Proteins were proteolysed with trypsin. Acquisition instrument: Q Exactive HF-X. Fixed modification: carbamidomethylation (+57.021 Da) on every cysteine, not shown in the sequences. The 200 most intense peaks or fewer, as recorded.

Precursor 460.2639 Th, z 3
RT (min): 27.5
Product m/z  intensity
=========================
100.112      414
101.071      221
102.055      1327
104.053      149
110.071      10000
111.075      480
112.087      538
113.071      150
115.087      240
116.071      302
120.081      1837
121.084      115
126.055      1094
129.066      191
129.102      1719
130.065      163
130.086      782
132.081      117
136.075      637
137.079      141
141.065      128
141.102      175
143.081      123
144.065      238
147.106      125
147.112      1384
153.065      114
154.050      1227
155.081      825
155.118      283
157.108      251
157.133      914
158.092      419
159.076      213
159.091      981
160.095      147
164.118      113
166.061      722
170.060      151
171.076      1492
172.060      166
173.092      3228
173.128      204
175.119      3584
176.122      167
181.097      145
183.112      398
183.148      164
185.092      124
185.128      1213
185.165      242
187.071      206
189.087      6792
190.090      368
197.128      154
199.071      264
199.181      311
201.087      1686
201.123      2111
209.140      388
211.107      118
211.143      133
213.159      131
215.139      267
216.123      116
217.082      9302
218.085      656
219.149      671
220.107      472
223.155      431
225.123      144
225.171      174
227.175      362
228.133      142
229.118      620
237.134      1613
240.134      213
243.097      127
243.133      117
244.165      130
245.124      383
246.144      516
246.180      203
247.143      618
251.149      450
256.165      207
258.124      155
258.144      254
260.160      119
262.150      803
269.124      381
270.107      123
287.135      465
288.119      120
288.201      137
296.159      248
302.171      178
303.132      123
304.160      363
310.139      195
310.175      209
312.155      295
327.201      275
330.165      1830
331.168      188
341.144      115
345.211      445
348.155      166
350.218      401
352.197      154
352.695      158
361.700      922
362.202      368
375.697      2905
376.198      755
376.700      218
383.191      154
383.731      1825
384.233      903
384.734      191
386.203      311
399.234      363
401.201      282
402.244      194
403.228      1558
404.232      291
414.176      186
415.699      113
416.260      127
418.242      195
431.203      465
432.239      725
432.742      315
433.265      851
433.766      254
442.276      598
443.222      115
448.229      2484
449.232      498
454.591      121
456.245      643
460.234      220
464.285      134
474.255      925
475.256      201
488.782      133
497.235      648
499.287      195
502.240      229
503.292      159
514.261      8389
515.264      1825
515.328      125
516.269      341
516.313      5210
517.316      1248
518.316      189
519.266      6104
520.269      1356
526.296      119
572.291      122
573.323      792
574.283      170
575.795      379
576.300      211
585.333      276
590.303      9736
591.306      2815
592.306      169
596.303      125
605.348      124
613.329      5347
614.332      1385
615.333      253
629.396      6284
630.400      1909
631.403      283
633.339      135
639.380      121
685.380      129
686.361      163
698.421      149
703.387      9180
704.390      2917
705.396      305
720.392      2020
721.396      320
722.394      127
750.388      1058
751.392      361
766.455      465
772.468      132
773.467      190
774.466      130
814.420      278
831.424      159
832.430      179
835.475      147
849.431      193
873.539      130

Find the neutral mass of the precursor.
1377.770 Da. Working: subtract the proton mass 1.00728 from the m/z, then multiply by 3.

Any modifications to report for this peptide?
No modifications to list.

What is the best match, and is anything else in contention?
RIEDVHLLVER
How sure: almost certain, 99%

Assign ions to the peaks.
* 102.055 = E immonium
* 110.071 = H immonium
* 111.075 = H immonium iso1
* 112.087 = R-NH3 immonium
* 157.108 = y1-H2O
* 158.092 = y1-NH3
* 175.119 = y1
* 176.122 = y1 iso1
* 287.135 = y2-NH3
* 304.160 = y2
* 350.218 = int VHL
* 375.697 = b6++
* 376.198 = b6++ iso1
* 376.700 = b6++ iso2
* 383.731 = y6++
* 384.233 = y6++ iso1
* 384.734 = y6++ iso2
* 386.203 = y3-NH3
* 399.234 = b3
* 403.228 = y3
* 404.232 = y3 iso1
* 432.239 = b7++
* 432.742 = b7++ iso1
* 433.265 = y7++
* 433.766 = y7++ iso1
* 454.591 = precursor-NH3+++
* 488.782 = b8++
* 497.235 = b4-NH3
* 499.287 = y4-NH3
* 514.261 = b4
* 515.264 = b4 iso1
* 516.269 = b4 iso2
* 516.313 = y4
* 517.316 = y4 iso1
* 518.316 = y4 iso2
* 585.333 = a5
* 596.303 = b5-NH3
* 613.329 = b5
* 614.332 = b5 iso1
* 615.333 = b5 iso2
* 629.396 = y5
* 630.400 = y5 iso1
* 631.403 = y5 iso2
* 722.394 = a6
* 750.388 = b6
* 751.392 = b6 iso1
* 766.455 = y6
Probable second peptide in the scan: SELAAWSR (2+, m/z 460.24): b2 217.082, y2 262.150, b3 330.165, b4 401.201, y3 448.229, y4 519.266, y5 590.303, y6 703.387, y7 832.430